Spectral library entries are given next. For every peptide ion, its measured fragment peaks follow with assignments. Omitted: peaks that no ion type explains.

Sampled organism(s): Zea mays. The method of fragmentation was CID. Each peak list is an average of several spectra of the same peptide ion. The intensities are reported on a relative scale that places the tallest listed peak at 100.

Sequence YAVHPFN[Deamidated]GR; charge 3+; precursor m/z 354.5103
232.135 [23] [y2]
308.165 [5] [internal AVH]
330.135 [11] [y3-NH3]
347.161 [33] [y3]
477.202 [9] [y4-NH3]
494.229 [33] [y4]
531.249 [5] [precursor 2+]
574.249 [14] [y5-NH3]
575.259 [6] [y5-NH3 isotope]
591.281 [100] [y5]
728.341 [8] [y6]
Confidence: near certain, 99%